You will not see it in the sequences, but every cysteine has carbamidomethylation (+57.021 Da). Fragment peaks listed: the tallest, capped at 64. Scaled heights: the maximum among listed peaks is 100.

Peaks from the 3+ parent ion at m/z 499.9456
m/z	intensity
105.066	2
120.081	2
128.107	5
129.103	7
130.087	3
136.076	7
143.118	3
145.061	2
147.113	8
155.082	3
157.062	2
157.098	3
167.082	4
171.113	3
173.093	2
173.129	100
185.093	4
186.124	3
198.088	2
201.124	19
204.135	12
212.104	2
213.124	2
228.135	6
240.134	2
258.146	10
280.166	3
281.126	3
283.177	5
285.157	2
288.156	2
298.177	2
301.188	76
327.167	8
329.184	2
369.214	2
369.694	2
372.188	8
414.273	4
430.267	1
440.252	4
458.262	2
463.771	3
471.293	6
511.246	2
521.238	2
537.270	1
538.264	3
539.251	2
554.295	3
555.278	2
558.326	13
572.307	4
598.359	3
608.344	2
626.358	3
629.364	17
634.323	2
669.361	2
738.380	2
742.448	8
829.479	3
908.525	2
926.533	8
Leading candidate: SISGLNPSLASGLPGK
Confidence: very high
Mods: none; Formula: C65H112N18O22; Theoretical neutral mass: 1496.8199 Da; Precursor mass error: -3.3 ppm; Share of listed intensity explained: 89%; Cleavages seen: 13 of 15; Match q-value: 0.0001; Source protein: Non-specific lipid-transfer protein 3 (LTP3, Q9LLR7); Order not fixed by the main ion series: S1-I2, G4-L5
Fragment matches:
mz,ion
147.113,y1
204.135,y2
301.188,y3
414.273,y4
471.293,y5
558.326,y6
629.364,y7
742.448,y8
829.479,y9
926.533,y10
463.771,y10^2
201.124,b2
288.156,b3
458.262,b5
572.307,b6
669.361,b7
129.103,y1-H2O
130.087,y1-NH3
186.124,y2-H2O
283.177,y3-H2O
908.525,y10-H2O
327.167,b4-H2O
440.252,b5-H2O
554.295,b6-H2O
555.278,b6-NH3
738.380,b8-H2O
173.129,a2
430.267,a5
143.118,internal-GL-CO
145.061,internal-SG
155.082,internal-PG
157.098,internal-PS-CO
167.082,internal-PS-H2O
171.113,internal-GL
185.093,internal-PS
212.104,internal-NP
228.135,internal-LN
240.134,internal-ISG-H2O
258.146,internal-ISG
280.166,internal-PSL-H2O
285.157,internal-GLN
298.177,internal-PSL
329.184,internal-LASG
369.214,internal-PSLA
372.188,internal-SGLN

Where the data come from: Apoplastic fluid or o-chlorophenol-extracted culture medium proteins (or gel pieces) reduced with TCEP, alkylated, Lys-C/trypsin digested, C18 desalted; flagellin digests extracted without trypsin. Nano-LC C18, Q Exactive DDA, HCD top10. Sample details: organism: Arabidopsis thaliana; strain: Columbia; material: submerged culture medium; genotype: wild type; medium: B5 liquid medium with 1% sucrose; extract: Lys-C/trypsin digest. Enzymatic digestion was performed using trypsin. The mass spectrometer used was Q Exactive, with HCD as the fragmentation method.